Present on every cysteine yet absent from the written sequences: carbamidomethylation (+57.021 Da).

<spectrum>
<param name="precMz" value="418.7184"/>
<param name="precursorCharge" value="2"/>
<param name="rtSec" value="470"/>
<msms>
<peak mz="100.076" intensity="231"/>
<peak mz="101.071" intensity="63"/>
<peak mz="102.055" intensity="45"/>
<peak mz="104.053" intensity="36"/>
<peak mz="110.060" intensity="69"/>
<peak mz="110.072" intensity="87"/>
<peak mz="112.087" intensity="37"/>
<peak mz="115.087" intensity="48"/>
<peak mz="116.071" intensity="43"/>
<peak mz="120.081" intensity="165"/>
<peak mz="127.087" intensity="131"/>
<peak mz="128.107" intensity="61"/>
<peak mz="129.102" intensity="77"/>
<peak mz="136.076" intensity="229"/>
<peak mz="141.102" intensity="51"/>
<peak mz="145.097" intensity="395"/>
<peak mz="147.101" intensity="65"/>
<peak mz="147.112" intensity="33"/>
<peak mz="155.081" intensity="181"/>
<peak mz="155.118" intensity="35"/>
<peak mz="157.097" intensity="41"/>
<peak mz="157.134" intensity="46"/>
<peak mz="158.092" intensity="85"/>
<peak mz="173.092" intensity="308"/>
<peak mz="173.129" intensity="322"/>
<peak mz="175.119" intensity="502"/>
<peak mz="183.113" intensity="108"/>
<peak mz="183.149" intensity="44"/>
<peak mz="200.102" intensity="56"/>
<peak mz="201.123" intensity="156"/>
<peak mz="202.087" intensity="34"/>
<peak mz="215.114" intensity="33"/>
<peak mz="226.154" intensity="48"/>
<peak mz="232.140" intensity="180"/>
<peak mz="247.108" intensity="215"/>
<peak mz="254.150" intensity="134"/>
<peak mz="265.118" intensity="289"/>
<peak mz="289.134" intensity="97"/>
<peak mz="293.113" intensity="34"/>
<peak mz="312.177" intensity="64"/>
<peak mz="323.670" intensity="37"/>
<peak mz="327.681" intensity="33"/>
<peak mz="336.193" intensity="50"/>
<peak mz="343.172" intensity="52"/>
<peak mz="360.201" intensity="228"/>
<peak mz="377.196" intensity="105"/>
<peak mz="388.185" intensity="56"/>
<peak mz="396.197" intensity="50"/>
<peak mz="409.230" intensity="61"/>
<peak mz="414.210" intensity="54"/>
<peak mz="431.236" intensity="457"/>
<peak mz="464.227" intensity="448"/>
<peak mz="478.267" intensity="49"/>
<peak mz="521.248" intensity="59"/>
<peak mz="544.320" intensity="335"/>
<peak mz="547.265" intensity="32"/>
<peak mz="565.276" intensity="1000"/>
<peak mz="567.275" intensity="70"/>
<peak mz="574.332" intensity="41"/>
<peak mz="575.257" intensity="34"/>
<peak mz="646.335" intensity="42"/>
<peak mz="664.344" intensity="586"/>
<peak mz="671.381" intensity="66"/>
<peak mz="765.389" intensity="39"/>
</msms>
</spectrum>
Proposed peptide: ATVTSAMR
P(correct): 0.99
Modifications: none | Elemental formula: C33H61N11O12S | Precursor error: +0.1 ppm | Bond coverage: 6 of 7 | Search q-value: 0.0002 | Taxon: Chlamydomonas reinhardtii | Neutral mass: 835.422 Da | Residues the ladder does not order: A6-M7
Ions assigned:
175.119,y1
377.196,y3
464.227,y4
565.276,y5
664.344,y6
765.389,y7
173.092,b2
158.092,y1-NH3
289.134,y2-NH3
547.265,y5-H2O
646.335,y6-H2O
323.670,y6-H2O++
155.081,b2-H2O
254.150,b3-H2O
145.097,a2
173.129,TV-CO internal
183.113,TV-H2O internal
201.123,TV internal
104.053,Imm-M
112.087,Imm-R-NH3

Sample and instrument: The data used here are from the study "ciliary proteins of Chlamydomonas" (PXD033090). The material is from Chlamydomonas reinhardtii. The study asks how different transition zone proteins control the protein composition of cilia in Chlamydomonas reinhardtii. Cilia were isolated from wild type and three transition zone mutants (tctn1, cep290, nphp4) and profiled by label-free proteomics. Proteins were digested with trypsin. Tandem mass spectra were obtained on Q Exactive HF by means of HCD fragmentation.